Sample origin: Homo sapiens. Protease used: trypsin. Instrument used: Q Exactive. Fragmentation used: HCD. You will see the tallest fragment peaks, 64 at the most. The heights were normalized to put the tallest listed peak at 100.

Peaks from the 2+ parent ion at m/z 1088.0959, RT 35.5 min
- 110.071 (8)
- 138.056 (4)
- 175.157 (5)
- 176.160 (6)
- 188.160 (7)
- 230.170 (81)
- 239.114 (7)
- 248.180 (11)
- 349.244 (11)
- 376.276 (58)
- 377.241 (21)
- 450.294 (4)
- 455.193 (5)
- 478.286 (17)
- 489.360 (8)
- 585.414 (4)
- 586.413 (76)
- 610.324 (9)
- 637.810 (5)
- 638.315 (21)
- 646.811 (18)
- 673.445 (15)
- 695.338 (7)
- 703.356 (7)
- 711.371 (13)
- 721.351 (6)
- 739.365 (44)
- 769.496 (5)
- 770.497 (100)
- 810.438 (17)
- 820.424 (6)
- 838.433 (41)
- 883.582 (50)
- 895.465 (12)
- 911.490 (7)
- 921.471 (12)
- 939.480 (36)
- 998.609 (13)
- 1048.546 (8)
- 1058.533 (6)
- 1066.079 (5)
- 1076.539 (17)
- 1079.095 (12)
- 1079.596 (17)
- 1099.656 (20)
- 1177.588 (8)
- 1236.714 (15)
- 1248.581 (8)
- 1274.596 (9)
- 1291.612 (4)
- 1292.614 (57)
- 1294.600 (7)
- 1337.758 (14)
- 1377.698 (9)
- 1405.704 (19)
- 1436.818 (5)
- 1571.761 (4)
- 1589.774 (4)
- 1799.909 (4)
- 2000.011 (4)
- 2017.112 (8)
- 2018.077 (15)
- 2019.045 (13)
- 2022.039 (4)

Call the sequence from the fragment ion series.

The uncharged mass of the precursor at m/z 1088.0959 (2+) is 2174.177 Da.

y ions read from the C-terminal end; the starting point is water plus a proton (19.018):
y1 376.276: +357.258 = K(+229.16)
y2 489.360: +113.084 = L/I
y3 586.413: +97.053 = P
y4 673.445: +87.032 = S
y5 770.497: +97.052 = P
y6 883.582: +113.085 = L/I
y7 998.609: +115.027 = D
y8 1099.656: +101.047 = T
y9 1236.714: +137.058 = H
y10 1337.758: +101.044 = T
MH+ exceeds the last y ion by 837.43, corresponding to a stretch that the mass alone does not identify

From the N-terminus, the b series, with one proton (1.007) as its origin:
b1 377.241: +376.234 = F with the terminal +229.16
b2 478.286: +101.045 = T
b3 638.315: +160.029 = C(+57.02)
b4 739.365: +101.050 = T
b5 838.433: +99.068 = V
b6 939.480: +101.047 = T
b7 1076.539: +137.059 = H
b8 1177.588: +101.049 = T
b9 1292.614: +115.026 = D
b10 1405.704: +113.090 = L/I
b12 1589.774: +184.070 = a gap, perhaps P + S
b14 1799.909: +210.135 = a gap, perhaps L/I + P
Whole peptide (MH+, less water) minus the last b ion: 357.26 = K(+229.16)

[TMT6plex]-FTC[Carbamidomethyl]TVTHTDLPSPLK[TMT6plex] matches; calculated mass 2174.181 Da. These steps cannot tell L from I.

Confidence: 99%
Peaks accounted for: 110.071 -> imm H, 230.170 -> tag ion, 239.114 -> internal TH, 349.244 -> a1, 376.276 -> y1, 377.241 -> b1, 450.294 -> a2, 478.286 -> b2, 489.360 -> y2, 586.413 -> y3, 610.324 -> a3, 637.810 -> b9-H2O++, 638.315 -> b3, 646.811 -> b9++, 673.445 -> y4, 703.356 -> b10++, 711.371 -> a4, 721.351 -> b4-H2O, 739.365 -> b4, 770.497 -> y5, 810.438 -> a5, 820.424 -> b5-H2O, 838.433 -> b5, 883.582 -> y6, 911.490 -> a6, 921.471 -> b6-H2O, 939.480 -> b6, 998.609 -> y7, 1048.546 -> a7, 1058.533 -> b7-H2O, 1076.539 -> b7, 1079.095 -> precursor-H2O++, 1079.596 -> precursor-H2O++ isotope, 1099.656 -> y8, 1177.588 -> b8, 1236.714 -> y9, 1274.596 -> b9-H2O, 1292.614 -> b9, 1337.758 -> y10, 1377.698 -> a10, 1405.704 -> b10, 1571.761 -> b12-H2O, 1589.774 -> b12, 1799.909 -> b14